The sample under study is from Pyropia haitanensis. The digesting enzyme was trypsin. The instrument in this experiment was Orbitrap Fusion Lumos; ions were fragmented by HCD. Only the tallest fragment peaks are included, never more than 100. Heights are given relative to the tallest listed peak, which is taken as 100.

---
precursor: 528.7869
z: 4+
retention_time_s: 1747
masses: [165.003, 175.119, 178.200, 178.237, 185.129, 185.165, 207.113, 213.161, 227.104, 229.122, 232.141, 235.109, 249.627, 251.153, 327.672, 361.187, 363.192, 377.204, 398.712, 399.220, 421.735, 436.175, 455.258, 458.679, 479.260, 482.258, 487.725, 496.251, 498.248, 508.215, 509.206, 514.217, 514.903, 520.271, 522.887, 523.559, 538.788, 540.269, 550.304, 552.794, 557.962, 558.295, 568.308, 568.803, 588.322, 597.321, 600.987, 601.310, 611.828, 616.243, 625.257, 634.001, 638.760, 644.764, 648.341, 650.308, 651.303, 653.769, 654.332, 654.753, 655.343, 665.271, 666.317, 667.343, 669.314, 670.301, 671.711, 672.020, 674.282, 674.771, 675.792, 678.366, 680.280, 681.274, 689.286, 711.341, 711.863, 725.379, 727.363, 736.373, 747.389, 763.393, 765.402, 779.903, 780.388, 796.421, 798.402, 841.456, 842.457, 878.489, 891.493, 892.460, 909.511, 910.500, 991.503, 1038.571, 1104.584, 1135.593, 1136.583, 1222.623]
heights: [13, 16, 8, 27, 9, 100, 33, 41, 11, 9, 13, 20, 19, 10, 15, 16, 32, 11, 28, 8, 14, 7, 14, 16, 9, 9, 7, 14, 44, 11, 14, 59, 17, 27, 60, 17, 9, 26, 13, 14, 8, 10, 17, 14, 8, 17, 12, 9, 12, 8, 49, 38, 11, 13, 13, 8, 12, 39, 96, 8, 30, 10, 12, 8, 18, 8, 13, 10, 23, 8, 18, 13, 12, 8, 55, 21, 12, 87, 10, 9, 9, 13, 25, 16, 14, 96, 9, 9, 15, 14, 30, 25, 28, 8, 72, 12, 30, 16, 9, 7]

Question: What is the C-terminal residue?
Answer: Arginine (R).

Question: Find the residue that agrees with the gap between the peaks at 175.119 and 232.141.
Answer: Difference 57.022, in line with glycine (G) (residue mass 57.021).

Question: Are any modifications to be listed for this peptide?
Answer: Modifications to report: none.

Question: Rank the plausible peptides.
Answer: VLVELHAQSPEIAAGVHEGR
Confidence in the match: 0.99
Could also be: none in contention

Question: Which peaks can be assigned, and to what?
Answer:
185.165,a2
796.421,y8
654.332,y6
725.379,y7
498.248,y4
213.161,b2
634.001,y18 3+
363.192,y7 2+
891.493,y9-H2O
398.712,y8 2+
909.511,y9
520.271,y15 3+
892.460,y9-NH3
249.627,y4 2+
597.321,y5
568.308,y11 2+
779.903,y15 2+
361.187,y3
175.119,y1
1135.593,y11
327.672,y6 2+
455.258,y9 2+
232.141,y2
600.987,y17 3+
611.828,y12 2+
558.295,y16 3+ isotope
557.962,y16 3+
667.343,y13-NH3 2+
1222.623,y12

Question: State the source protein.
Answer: Uncharacterized protein (I4F81_006331, A0ACC3C0V2, Pyropia yezoensis), residues 98 to 117 (shared; other genes: 1).

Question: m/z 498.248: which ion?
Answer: Ion: y4. m/z: 498.248. Corresponds to the last 4 residues (HEGR), charge 1+.